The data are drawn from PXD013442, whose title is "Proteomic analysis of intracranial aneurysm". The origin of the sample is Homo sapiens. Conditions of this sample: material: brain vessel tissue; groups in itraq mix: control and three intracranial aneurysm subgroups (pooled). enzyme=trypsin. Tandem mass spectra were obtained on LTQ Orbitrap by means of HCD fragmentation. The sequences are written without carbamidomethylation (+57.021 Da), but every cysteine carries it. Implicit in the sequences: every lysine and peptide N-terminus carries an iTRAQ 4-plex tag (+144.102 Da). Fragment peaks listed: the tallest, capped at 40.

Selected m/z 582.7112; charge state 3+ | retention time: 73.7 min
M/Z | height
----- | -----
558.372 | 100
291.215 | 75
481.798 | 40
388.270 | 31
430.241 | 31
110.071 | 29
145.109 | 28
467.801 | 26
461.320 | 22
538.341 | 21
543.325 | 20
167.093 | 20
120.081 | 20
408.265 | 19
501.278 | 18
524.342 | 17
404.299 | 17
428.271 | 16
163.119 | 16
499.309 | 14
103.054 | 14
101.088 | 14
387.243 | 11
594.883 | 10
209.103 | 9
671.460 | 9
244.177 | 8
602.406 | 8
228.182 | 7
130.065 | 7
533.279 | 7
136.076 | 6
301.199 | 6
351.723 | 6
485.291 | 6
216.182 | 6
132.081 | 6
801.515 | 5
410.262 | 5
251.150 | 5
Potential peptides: {"VLADKFIIPGLK": "99%"}
Precursor mass error: -3.6 ppm; Explained intensity: 55%; Backbone bonds with an ion: 9 of 11; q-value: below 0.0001; Protein: Apolipoprotein B-100 (APOB, P04114); Residues: 3725-3736; Precursor neutral mass: 1745.112 Da
Identified fragments:
mz,ion
291.215,y1
404.299,y2
461.320,y3
558.372,y4
671.460,y5
602.406,y8++
244.177,b1
543.325,b4
408.265,b5++
481.798,b6++
538.341,b7++
594.883,b8++
216.182,a1
120.081,immonium F
145.109,whole tag